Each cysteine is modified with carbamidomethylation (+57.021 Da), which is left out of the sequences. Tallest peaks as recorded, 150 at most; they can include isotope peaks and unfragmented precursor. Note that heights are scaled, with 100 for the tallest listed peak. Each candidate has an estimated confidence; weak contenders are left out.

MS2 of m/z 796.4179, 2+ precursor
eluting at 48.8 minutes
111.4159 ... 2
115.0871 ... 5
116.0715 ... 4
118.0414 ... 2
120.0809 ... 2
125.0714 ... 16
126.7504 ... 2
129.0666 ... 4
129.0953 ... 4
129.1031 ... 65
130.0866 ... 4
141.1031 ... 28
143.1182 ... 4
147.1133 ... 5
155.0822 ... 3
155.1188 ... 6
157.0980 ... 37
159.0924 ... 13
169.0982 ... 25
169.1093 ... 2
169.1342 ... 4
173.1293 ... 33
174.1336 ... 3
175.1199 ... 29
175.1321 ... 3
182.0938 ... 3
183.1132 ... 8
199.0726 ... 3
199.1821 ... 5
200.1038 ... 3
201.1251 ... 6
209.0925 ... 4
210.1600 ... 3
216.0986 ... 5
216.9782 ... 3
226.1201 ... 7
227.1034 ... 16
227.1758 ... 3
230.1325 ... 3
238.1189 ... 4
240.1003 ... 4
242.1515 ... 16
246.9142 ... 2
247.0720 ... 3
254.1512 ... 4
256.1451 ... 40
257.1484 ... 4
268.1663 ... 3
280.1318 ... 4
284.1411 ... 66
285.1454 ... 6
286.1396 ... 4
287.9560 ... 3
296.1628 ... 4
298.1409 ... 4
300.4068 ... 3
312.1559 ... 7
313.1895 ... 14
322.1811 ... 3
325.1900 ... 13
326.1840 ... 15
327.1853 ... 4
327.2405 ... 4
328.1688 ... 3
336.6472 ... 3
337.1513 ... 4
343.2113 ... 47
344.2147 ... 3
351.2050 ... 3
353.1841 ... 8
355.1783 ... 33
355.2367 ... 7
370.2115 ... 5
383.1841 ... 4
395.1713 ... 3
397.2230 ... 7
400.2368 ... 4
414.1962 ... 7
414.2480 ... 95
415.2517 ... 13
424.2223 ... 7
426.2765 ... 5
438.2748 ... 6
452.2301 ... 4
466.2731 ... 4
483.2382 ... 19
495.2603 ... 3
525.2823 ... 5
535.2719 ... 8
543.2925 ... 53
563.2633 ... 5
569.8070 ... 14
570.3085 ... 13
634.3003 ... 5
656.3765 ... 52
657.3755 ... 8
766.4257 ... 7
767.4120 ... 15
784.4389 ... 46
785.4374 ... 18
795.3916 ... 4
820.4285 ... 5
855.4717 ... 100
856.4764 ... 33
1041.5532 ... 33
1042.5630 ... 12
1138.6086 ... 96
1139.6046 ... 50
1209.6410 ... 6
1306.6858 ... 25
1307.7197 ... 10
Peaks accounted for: 129.1031 is a2 | 141.1031 is int. PA-CO | 157.0980 is b2 | 159.0924 is Imm-W | 169.0982 is int. PA | 175.1199 is y1 | 200.1038 is int. AQ | 209.0925 is int. EP-H2O | 227.1034 is int. EP | 242.1515 is int. QL | 256.1451 is int. PW-CO | 257.1484 is int. PW-CO M+1 | 280.1318 is int. EPA-H2O | 284.1411 is int. PW | 285.1454 is int. PW M+1 | 286.1396 is b3 | 298.1409 is int. EPA | 313.1895 is int. AQL | 326.1840 is y3-NH3 | 327.1853 is y3-NH3 M+1 | 343.2113 is y3 | 344.2147 is y3 M+1 | 355.1783 is int. APW | 397.2230 is y4-NH3 | 414.2480 is y4 | 415.2517 is y4 M+1 | 452.2301 is int. PAPW | 483.2382 is int. PWAQ | 525.2823 is y5-H2O | 543.2925 is y5 | 569.8070 is y10++ | 570.3085 is y10++ M+1 | 656.3765 is y6 | 657.3755 is y6 M+1 | 766.4257 is y7-H2O | 767.4120 is y7-NH3 | 784.4389 is y7 | 785.4374 is y7 M+1 | 855.4717 is y8 | 856.4764 is y8 M+1 | 1041.5532 is y9 | 1042.5630 is y9 M+1 | 1138.6086 is y10 | 1139.6046 is y10 M+1 | 1209.6410 is y11 | 1306.6858 is y12
Best hit: GVEPAPWAQLEAPAR
How sure: secure
Modified residues: none; Calculated monoisotopic mass: 1590.8154 Da; Mass error: +3.6 ppm; Matched intensity: 79%; From protein: Fanconi anemia group E protein (FANCE, Q9HB96); Residues: 13-27; Taxon: Homo sapiens; Measured neutral mass: 1590.821 Da; Stretches of unproven order: G1-V2, P13-A14

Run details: The sample was sourced from Homo sapiens. Fragmentation type: HCD.